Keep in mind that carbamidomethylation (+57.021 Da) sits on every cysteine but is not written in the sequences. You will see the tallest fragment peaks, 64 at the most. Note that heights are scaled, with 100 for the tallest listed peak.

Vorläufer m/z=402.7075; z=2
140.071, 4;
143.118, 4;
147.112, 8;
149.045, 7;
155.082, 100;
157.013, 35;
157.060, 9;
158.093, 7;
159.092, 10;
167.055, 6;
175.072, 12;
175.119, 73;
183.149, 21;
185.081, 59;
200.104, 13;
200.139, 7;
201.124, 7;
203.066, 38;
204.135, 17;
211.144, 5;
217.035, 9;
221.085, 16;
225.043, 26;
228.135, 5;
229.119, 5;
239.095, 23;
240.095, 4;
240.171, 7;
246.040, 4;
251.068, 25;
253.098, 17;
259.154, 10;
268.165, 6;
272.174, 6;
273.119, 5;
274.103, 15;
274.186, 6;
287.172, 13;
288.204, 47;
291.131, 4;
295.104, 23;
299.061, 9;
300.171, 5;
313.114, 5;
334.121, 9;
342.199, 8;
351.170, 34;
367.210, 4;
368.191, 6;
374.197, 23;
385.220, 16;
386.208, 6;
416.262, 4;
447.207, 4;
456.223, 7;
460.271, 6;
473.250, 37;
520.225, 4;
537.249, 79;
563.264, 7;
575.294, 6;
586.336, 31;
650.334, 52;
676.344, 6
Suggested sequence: GPIWM(+15.99)GK - 0.99
Modified residues: oxidation on M5
Chemical formula: C37H57N9O9S
Explained intensity: 40%
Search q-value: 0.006
Source protein: CD5 antigen-like (Cd5l, Q9QWK4)
Residues: 202-208
Taxon: Mus musculus
Observed mass: 803.400 Da
Assignments:
140.071, 4 (n/a);
143.118, 4 (n/a);
147.112, 8 (y(1));
149.045, 7 (n/a);
155.082, 100 (b(2));
157.013, 35 (n/a);
157.060, 9 (n/a);
158.093, 7 (n/a);
159.092, 10 (immonium W);
167.055, 6 (n/a);
175.072, 12 (n/a);
175.119, 73 (n/a);
183.149, 21 (n/a);
185.081, 59 (n/a);
200.104, 13 (n/a);
200.139, 7 (n/a);
201.124, 7 (n/a);
203.066, 38 (n/a);
204.135, 17 (y(2));
211.144, 5 (n/a);
217.035, 9 (n/a);
221.085, 16 (n/a);
225.043, 26 (n/a);
228.135, 5 (n/a);
229.119, 5 (n/a);
239.095, 23 (n/a);
240.095, 4 (n/a);
240.171, 7 (a(3));
246.040, 4 (n/a);
251.068, 25 (n/a);
253.098, 17 (n/a);
259.154, 10 (n/a);
268.165, 6 (b(3));
272.174, 6 (n/a);
273.119, 5 (n/a);
274.103, 15 (n/a);
274.186, 6 (n/a);
287.172, 13 (y(3)-CH4SO);
288.204, 47 (n/a);
291.131, 4 (n/a);
295.104, 23 (n/a);
299.061, 9 (n/a);
300.171, 5 (n/a);
313.114, 5 (n/a);
334.121, 9 (n/a);
342.199, 8 (y(6)-CH4SO²⁺);
351.170, 34 (y(3));
367.210, 4 (n/a);
368.191, 6 (n/a);
374.197, 23 (y(6)²⁺);
385.220, 16 (n/a);
386.208, 6 (n/a);
416.262, 4 (n/a);
447.207, 4 (int(IWM(+15.99)));
456.223, 7 (n/a);
460.271, 6 (n/a);
473.250, 37 (y(4)-CH4SO);
520.225, 4 (y(4)-NH3);
537.249, 79 (y(4));
563.264, 7 (n/a);
575.294, 6 (n/a);
586.336, 31 (y(5)-CH4SO);
650.334, 52 (y(5));
676.344, 6 (n/a)

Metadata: Sample species: Mus musculus. Sample details: genotype: wild type; material: platelet releasate; treatment: thrombin 0.5 U/ml; time: 5 min; sex: male. Digestion enzyme: trypsin. The mass spectrometer used was Q Exactive HF, with HCD as the fragmentation method.